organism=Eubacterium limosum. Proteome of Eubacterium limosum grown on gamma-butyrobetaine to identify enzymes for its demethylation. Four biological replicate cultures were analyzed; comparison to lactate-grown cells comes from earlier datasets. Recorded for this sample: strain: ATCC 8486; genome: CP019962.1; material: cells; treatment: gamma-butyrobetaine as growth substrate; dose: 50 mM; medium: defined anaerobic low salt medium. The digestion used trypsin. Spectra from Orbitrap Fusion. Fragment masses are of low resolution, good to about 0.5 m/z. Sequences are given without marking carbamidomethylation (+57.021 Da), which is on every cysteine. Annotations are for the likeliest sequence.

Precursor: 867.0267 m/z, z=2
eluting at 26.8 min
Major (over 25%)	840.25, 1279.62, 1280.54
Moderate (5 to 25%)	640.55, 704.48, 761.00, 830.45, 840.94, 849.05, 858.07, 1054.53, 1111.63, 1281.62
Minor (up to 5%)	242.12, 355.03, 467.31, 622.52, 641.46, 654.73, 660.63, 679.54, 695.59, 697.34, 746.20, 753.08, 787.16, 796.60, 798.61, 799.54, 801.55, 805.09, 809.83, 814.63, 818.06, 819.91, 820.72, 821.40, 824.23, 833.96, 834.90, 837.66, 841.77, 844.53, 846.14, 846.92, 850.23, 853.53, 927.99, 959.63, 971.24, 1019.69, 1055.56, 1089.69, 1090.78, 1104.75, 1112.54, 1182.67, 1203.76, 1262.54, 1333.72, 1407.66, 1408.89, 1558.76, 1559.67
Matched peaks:
ion	m/z
b(6)	622.52
y(15)++	640.55
b(7)	679.54
y(16)++	704.48
y(17)++	761.00
precursor-H2O++	858.07
y(12)	1054.53
y(12) isotope	1055.56
b(12)	1090.78
y(13)	1111.63
y(13) isotope	1112.54
b(13)	1203.76
y(15)	1279.62
y(15) isotope	1280.54
y(16)	1407.66
b(18)	1558.76
b(18) isotope	1559.67
Peptide call: VLLKPAGPGTGVIAGGAVR - 0.99
Chemical formula: C78H137N23O21; Intensity explained: 59%; Cleavages seen: 8 of 18; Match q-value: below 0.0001; From protein: Small ribosomal subunit protein uS5 (rpsE, A0A0U3F725); Order taken from the database: V1-L2, P5-A6, P8-V12, A14-V18